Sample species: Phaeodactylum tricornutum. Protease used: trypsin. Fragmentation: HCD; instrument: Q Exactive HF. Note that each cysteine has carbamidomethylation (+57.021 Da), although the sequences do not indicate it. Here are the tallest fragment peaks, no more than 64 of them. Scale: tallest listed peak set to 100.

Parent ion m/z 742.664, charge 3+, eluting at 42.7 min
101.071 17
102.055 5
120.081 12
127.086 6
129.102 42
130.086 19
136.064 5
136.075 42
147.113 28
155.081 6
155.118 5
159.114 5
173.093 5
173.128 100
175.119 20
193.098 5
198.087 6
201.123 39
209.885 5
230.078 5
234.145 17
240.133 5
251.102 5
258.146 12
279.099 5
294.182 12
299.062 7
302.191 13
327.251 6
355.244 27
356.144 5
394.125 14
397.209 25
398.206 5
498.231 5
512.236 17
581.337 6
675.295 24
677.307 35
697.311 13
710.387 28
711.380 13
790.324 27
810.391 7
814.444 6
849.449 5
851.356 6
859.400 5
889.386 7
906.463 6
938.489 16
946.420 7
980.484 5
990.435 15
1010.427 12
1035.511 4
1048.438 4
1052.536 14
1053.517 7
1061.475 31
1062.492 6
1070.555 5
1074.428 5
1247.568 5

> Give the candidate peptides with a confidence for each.
TVGSGGGYGDQSVATVDYDYSK - 99%

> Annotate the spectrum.
m/z 101.071: immonium Q
m/z 129.102: y1-H2O
m/z 130.086: y1-NH3
m/z 136.075: immonium Y
m/z 147.113: y1
m/z 155.081: int. AT-H2O
m/z 173.093: int. AT
m/z 173.128: a2
m/z 201.123: b2
m/z 234.145: y2
m/z 240.133: b3-H2O
m/z 251.102: int. YS
m/z 258.146: b3
m/z 279.099: int. DY
m/z 394.125: int. DYD
m/z 397.209: y3
m/z 498.231: b7-H2O
m/z 512.236: y4
m/z 675.295: y5
m/z 790.324: y6
m/z 851.356: b10
m/z 889.386: y7
m/z 990.435: y8
m/z 1048.438: b12-H2O
m/z 1061.475: y9
m/z 1247.568: y11

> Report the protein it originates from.
PDZ domain-containing protein (PHATRDRAFT_47657, B7G4F8), residues 418 to 439.